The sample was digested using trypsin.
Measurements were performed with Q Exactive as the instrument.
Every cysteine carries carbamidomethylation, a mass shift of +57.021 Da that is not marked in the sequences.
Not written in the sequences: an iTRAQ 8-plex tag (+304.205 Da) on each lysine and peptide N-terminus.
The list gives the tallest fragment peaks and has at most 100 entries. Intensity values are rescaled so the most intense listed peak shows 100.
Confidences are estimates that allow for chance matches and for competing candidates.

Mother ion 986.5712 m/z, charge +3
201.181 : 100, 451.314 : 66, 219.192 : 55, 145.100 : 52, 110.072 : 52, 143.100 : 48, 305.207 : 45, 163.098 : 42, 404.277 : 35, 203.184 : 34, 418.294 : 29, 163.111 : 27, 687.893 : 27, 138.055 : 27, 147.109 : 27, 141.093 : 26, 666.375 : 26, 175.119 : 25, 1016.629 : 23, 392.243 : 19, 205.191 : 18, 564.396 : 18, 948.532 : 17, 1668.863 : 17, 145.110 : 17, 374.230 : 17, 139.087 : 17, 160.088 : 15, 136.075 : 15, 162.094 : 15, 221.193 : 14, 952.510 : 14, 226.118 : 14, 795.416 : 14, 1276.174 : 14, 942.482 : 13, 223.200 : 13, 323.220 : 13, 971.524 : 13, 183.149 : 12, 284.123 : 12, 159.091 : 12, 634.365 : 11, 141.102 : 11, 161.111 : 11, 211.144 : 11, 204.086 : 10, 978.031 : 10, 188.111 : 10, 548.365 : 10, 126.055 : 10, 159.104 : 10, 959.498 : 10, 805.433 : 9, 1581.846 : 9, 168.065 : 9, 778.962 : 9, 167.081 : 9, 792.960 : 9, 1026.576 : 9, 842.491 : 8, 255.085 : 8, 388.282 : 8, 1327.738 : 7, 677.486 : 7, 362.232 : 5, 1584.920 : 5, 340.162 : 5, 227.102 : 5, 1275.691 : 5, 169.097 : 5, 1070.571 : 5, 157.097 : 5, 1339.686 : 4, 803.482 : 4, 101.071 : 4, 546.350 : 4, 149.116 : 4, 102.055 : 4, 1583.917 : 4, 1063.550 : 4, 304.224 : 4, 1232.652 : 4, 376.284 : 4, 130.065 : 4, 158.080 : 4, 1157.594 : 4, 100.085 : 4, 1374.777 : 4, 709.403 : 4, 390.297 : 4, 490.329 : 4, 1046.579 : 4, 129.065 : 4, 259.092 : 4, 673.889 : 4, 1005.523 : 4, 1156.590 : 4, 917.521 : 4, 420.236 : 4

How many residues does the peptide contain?
Residue count: 17.

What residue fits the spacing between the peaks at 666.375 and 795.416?
A gap of 129.041 fits glutamate (E), residue mass 129.043.

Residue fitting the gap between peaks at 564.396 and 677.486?
The difference is 113.090, which corresponds to leucine or isoleucine (L/I), residue mass 113.084.

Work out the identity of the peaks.
* 451.314 = y1 +K
* 564.396 = y2 +I
* 677.486 = y3 +L
* 1016.629 = y6 +PQN
* 1583.917 = y11
* 404.277 = b1 +V
* 666.375 = b3 +FD
* 795.416 = b4 +E
* 942.482 = b5 +F
* 1374.777 = b6 +K
* 687.893 = b6²⁺
* 1584.920 = b8 +PL
* 792.960 = b8²⁺
* 842.491 = b9²⁺ +V
* 971.524 = b11²⁺ +EE
* 376.284 = a1
* 101.071 = imm Q
* 102.055 = imm E

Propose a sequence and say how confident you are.
#1 VFDEFKPLVEEPQNLIK | 0.99

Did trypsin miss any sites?
None present.

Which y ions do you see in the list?
y1, y2, y3, y6 and y11.

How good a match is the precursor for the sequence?
That is an error of -4.2 ppm, since the calculated m/z is 986.5753.